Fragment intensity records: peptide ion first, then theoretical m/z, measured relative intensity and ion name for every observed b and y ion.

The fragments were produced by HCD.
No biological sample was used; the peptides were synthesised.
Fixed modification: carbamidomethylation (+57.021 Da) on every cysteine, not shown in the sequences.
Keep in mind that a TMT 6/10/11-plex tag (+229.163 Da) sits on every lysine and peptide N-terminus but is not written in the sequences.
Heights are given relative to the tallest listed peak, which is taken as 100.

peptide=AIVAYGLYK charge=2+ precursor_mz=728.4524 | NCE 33
301.207 74 b1
376.276 51 y1
414.291 100 b2
513.360 81 b3
539.339 40 y2
584.397 75 b4
652.423 17 y3
709.445 63 y4
747.460 41 b5
804.482 24 b6
872.508 50 y5
917.566 21 b7
943.545 57 y6
1042.613 50 y7
1080.629 10 b8
1155.698 24 y8

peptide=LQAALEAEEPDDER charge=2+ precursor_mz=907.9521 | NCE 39
175.119 34 y1
304.162 100 y2
343.254 32 b1
419.188 23 y3
471.313 32 b2
534.215 3 y4
542.350 22 b3
613.387 28 b4
631.268 28 y5
726.471 18 b5
760.311 9 y6
855.514 19 b6
926.551 10 b7
960.391 8 y8
1055.593 10 b8
1184.636 9 b9
1202.517 6 y10
1273.554 3 y11
1344.591 4 y12
1472.650 3 y13
1511.743 4 b12

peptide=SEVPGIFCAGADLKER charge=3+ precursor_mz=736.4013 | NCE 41
175.119 24 y1
304.162 4 y2
317.202 17 b1
331.213 2 y3++
387.755 32 y4++
446.245 100 b2
480.787 1 y6++
509.298 4 y7++
544.817 5 y8++
545.313 85 b3
624.832 8 y9++
642.366 5 b4
661.419 3 y3
698.366 14 y10++
699.387 72 b5
754.908 2 y11++
774.503 23 y4
783.419 4 y12++
812.472 29 b6
831.945 31 y13++
881.480 2 y14++
889.530 3 y5
959.540 9 b7
960.568 7 y6
1017.043 4 b15++
1017.589 20 y7
1088.626 16 y8
1248.657 14 y9
1395.725 12 y10
1433.693 4 b12
1565.831 3 y12
1662.884 11 y13

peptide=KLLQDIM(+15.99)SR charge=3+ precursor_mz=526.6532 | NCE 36
175.119 15 y1
262.151 5 y2
294.218 13 b1++
350.760 17 b2++
407.302 21 b3++
471.331 11 b4++
522.270 9 y4
528.845 100 b5++
585.387 22 b6++
587.428 2 b1
637.297 1 y5
658.904 5 b7++
700.512 1 b2
702.420 5 b8++
765.356 3 y6
813.596 1 b3
878.440 2 y7
991.524 1 y8
1056.682 1 b5